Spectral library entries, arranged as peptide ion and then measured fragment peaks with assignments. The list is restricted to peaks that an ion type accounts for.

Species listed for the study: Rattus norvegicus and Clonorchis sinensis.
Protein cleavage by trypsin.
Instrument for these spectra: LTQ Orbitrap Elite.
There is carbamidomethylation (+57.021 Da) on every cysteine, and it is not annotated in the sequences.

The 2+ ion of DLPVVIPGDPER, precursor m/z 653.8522
102.055 3 E immonium
169.132 52 internal-PV-CO
175.118 32 y1
183.149 4 internal-LP-CO
185.092 3 internal-DP-CO
197.127 71 internal-PV
199.107 3 internal-PE-CO
201.122 30 a2
211.144 4 internal-LP
213.086 4 internal-DP
227.100 6 internal-PE
229.117 11 b2
270.106 6 internal-PGD
286.152 3 y2-H2O
287.134 4 y2-NH3
296.195 35 internal-PVV
326.167 17 b3
383.205 3 y3-H2O
384.186 14 y3-NH3
401.212 100 y3
409.280 3 internal-LPVV
425.237 7 b4
670.310 51 y6
783.399 18 y7
882.461 21 y8
981.529 5 y9
1078.580 8 y10
Confidence: 0.99

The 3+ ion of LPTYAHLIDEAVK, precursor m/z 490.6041
102.054 10 E immonium
110.070 94 H immonium
129.101 71 y1-H2O
130.085 87 y1-NH3
136.075 53 Y immonium
147.112 100 y1
183.148 18 a2
211.142 15 b2
246.180 21 y2
316.111 22 internal-DEA
317.216 10 y3
322.184 15 internal-AHL
344.158 12 internal-PTY-H2O
358.157 8 internal-IDE
362.167 13 internal-PTY
372.163 15 internal-YAH
429.195 12 internal-IDEA
433.206 11 internal-PTYA
446.262 9 y4
473.210 12 internal-TYAH
479.258 11 internal-HLID
561.284 12 y5
570.262 21 internal-PTYAH
674.368 14 y6
683.345 12 b6
787.451 10 y7
Confidence: 0.99

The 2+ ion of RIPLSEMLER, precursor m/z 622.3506
102.055 13 E immonium
104.053 15 M immonium
112.088 36 R-NH3 immonium
157.109 43 y1-H2O
158.094 16 y1-NH3
175.120 100 y1
183.150 51 internal-IP-CO
201.125 7 internal-LS
211.145 18 internal-IP
217.083 9 internal-SE
242.199 42 a2
243.137 7 internal-LE
253.167 13 b2-NH3
270.195 19 b2
287.138 8 y2-NH3
298.178 7 internal-PLS
304.164 7 y2
348.123 11 internal-SEM
400.220 7 y3-NH3
417.247 6 y3
427.220 13 internal-PLSE
461.208 5 internal-LSEM
531.263 5 y4-NH3
548.287 17 y4
558.264 7 internal-PLSEM
567.363 6 b5
613.834 11 precursor-NH3++
614.337 12 precursor-NH3++ iso1
668.409 13 a6
677.329 6 y5
679.383 7 b6-NH3
696.410 42 b6
764.365 21 y6
799.455 14 a7
810.420 5 b7-NH3
827.454 22 b7
877.441 17 y7
956.490 6 y8-H2O
974.503 75 y8
1041.582 13 a9
1069.571 5 b9
1070.568 6 y9-NH3
1087.582 18 y9
Confidence: 0.99